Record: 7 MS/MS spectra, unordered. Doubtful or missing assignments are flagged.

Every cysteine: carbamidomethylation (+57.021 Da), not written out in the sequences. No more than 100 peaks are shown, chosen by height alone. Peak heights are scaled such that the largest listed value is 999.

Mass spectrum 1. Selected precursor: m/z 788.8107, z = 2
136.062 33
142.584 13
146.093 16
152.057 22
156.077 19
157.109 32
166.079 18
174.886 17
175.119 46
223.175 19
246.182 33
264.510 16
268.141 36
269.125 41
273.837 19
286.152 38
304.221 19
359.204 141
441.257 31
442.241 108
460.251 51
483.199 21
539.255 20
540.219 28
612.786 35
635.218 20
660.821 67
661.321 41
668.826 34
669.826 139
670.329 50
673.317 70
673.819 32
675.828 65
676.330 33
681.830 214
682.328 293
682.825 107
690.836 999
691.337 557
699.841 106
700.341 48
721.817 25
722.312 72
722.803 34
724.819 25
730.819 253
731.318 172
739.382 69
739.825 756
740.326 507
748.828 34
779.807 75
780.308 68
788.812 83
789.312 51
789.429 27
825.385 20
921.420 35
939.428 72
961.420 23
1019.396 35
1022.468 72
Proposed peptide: no confident match

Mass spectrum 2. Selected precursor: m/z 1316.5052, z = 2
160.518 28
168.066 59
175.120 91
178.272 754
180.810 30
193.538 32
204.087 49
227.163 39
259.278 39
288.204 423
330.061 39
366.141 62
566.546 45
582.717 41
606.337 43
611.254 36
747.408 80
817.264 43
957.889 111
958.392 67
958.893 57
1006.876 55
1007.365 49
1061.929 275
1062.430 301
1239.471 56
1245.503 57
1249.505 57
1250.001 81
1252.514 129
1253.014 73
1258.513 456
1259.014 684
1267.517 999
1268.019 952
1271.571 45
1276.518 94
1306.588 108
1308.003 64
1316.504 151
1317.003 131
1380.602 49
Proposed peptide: no confident match

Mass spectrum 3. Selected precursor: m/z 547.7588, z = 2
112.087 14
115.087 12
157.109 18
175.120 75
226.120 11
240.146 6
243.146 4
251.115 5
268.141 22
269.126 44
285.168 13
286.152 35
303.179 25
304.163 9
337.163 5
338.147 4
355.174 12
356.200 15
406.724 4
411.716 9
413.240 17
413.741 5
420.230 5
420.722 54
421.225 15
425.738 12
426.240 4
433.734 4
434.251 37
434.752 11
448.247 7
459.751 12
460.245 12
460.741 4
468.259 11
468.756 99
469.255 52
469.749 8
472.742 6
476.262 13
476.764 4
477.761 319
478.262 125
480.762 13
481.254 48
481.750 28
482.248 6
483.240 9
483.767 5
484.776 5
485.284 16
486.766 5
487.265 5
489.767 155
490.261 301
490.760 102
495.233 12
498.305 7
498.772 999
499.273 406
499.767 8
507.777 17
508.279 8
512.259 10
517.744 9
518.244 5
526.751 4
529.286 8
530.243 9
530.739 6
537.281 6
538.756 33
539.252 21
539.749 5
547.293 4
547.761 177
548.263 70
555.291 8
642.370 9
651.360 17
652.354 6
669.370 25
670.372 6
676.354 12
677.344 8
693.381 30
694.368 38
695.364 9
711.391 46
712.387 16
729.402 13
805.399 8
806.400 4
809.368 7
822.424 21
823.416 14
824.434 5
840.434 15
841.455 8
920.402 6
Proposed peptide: none found

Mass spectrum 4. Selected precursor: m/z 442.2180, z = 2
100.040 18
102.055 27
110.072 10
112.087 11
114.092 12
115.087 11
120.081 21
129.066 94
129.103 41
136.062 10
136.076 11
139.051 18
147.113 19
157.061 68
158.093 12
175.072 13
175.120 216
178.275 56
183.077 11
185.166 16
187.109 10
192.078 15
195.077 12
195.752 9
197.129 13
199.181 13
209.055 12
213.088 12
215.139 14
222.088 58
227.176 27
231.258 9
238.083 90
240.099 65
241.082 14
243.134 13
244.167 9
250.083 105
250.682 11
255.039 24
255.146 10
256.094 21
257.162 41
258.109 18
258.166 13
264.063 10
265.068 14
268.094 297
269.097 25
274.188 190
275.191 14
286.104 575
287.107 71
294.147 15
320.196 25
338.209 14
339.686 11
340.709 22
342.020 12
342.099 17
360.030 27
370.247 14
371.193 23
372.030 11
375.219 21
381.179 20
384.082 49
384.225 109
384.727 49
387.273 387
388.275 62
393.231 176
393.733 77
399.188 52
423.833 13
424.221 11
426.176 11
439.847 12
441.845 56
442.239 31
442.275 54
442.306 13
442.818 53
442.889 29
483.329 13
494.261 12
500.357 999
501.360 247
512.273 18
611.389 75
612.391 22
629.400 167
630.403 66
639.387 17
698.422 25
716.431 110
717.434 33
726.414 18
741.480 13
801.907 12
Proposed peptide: S[+79.9663]SELLVR
Conf.: good
Not ruled out: SS[+79.9663]ELLVR [speculative]
Ion assignments, taking the likeliest candidate: 175.12 y1, 274.19 y2, 387.27 y3, 500.36 y4, 250.68 y4^2+, 629.40 y5, 716.43 y6, 255.04 b2, 384.08 b3, 158.09 y1-NH3, 257.16 y2-NH3, 370.25 y3-NH3, 483.33 y4-NH3, 611.39 y5-H2O, 698.42 y6-H2O, 157.06 b2-H3PO4, 286.10 b3-H3PO4, 399.19 b4-H3PO4, 512.27 b5-H3PO4, 393.23 p-H3PO4^2+, 199.18 LL-CO internal, 215.14 EL-CO internal, 227.18 LL internal, 243.13 EL internal, 102.06 Imm-E, 112.09 Imm-R-NH3, 258.17 y2-NH3 isotope, 275.19 y2 isotope, 287.11 b3-H3PO4 isotope, 388.28 y3 isotope, 393.73 p-H3PO4^2+ isotope, 501.36 y4 isotope, 612.39 y5-H2O isotope, 630.40 y5 isotope, 717.43 y6 isotope

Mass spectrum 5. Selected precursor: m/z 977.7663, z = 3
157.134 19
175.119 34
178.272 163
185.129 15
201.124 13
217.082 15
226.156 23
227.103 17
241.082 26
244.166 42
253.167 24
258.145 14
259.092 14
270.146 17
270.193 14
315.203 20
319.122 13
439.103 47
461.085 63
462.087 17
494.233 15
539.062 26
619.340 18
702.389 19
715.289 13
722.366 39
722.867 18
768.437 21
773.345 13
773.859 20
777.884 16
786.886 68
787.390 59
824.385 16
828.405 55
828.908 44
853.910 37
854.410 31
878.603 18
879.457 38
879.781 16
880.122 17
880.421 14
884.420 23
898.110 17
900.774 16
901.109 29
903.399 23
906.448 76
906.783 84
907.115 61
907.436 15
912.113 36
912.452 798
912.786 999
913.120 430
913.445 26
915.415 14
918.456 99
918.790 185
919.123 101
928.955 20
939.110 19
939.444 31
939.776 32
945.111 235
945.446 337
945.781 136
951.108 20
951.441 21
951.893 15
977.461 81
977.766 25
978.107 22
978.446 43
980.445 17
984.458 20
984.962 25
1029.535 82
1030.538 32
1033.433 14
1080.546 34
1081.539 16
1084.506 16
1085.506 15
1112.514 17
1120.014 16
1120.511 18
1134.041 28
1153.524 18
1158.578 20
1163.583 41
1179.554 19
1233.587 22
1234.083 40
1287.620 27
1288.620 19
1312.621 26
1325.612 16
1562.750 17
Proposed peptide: unidentified

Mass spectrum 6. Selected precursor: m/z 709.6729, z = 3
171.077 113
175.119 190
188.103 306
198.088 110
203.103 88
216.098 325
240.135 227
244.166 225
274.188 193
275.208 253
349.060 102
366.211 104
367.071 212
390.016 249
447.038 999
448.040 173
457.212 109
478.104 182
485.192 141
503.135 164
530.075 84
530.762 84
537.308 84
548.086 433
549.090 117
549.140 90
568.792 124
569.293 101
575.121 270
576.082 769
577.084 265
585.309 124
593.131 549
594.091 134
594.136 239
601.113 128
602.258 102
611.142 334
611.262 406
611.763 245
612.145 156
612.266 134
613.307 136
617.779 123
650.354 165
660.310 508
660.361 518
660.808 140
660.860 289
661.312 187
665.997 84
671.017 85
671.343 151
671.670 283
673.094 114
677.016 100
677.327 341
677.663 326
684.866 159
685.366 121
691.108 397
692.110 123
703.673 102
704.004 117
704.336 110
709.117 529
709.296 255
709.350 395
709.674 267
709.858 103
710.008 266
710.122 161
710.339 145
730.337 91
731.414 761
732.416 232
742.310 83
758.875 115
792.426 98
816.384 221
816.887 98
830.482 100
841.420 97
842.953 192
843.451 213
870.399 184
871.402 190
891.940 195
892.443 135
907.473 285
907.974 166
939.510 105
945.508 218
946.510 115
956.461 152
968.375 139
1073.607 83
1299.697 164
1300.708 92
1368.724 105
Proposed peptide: NTETSKS[+79.9663]PEKDVPMVEKK
Conf.: firm
Ion assignments: 275.21 y2, 731.41 y6, 366.21 y6^2+, 830.48 y7, 945.51 y8, 1073.61 y9, 537.31 y9^2+, 1299.70 y11, 650.35 y11^2+, 841.42 y14^2+, 891.94 y15^2+, 956.46 y16^2+, 671.67 y17^3+, 216.10 b2, 1368.72 y12-H3PO4, 684.87 y12-H3PO4^2+, 792.43 y14-H3PO4^2+, 842.95 y15-H3PO4^2+, 907.47 y16-H3PO4^2+, 198.09 b2-H2O, 730.34 b7-H3PO4, 188.10 a2, 677.02 p-H3PO4^3+, 703.67 p-H2O^3+, 709.67 p^3+, 457.21 PMVE internal, 569.29 PEKDV internal, 585.31 PMVEK internal, 685.37 y12-H3PO4^2+ isotope, 704.00 p-H2O^3+ isotope, 704.34 p-H2O^3+ 2nd isotope, 710.01 p^3+ isotope, 710.34 p^3+ 2nd isotope, 732.42 y6 isotope, 843.45 y15-H3PO4^2+ isotope, 892.44 y15^2+ isotope, 907.97 y16-H3PO4^2+ isotope, 946.51 y8 isotope, 1300.71 y11 isotope

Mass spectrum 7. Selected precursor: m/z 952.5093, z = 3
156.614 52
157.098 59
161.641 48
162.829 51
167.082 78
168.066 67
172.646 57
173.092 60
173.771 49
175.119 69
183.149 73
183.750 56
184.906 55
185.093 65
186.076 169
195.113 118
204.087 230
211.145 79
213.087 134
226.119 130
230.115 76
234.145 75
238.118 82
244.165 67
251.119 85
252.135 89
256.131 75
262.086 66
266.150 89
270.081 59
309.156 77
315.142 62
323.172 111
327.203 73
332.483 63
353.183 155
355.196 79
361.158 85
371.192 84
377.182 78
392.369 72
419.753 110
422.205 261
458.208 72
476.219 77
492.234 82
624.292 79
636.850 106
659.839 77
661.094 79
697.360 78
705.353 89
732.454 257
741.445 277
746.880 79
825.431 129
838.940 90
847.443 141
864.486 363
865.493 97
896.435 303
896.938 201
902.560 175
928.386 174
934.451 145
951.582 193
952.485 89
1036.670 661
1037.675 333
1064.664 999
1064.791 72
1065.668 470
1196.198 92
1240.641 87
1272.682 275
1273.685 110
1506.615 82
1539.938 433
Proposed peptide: none found

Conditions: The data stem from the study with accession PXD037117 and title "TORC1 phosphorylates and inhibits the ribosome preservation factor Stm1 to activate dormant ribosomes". The study covers Saccharomyces cerevisiae and Homo sapiens. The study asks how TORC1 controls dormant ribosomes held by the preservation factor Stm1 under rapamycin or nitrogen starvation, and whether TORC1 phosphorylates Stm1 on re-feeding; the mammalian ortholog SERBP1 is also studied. Measured on Orbitrap Fusion Lumos.